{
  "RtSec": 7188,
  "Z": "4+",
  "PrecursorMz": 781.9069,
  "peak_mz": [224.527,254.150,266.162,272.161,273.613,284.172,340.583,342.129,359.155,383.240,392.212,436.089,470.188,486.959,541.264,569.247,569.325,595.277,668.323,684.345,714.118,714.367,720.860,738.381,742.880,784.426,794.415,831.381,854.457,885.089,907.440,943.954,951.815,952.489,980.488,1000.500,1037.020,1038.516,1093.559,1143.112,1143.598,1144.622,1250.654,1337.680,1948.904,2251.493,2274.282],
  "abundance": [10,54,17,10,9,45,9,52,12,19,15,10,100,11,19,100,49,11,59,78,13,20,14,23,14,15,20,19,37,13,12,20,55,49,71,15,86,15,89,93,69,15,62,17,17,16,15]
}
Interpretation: ASIPDEQVVLIDEQLHSPEGLAVDWVHK
Match confidence: 0.99
Modifications: none
Chemical formula: C140H218N36O45
Calculated monoisotopic mass: 3123.5877 Da
Taxon: Mus musculus
Observed mass: 3123.598 Da
Order not fixed by the main ion series: A1-I3, P4-V8, D12-Q14, L15-H16, P18-L21, H27-K28
Assignments:
m/z 470.188: PDEQ internal
m/z 1143.112: y20^2+
m/z 1093.559: y19^2+
m/z 1037.020: y18^2+
m/z 684.345: y5
m/z 980.488: y17^2+
m/z 1250.654: y11
m/z 668.323: PDEQVV internal
m/z 951.815: y25^3+
m/z 254.150: b3-H2O
m/z 342.129: PDE internal
m/z 569.325: y4
m/z 284.172: y2
m/z 854.457: y7
m/z 794.415: y14^2+
m/z 714.367: y25^4+ 13C
m/z 383.240: y3
m/z 266.162: y2-H2O
m/z 1337.680: y12
m/z 392.212: y6^2+
m/z 714.118: y25^4+
m/z 595.277: b6-H2O
m/z 272.161: b3

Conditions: The origin of the sample is Mus musculus. Recorded for this sample: strain: LLCsr; tumor type: lung cancer; extract: membrane-enriched fraction. Digestion was done with trypsin. Run on Q Exactive, fragmented with HCD.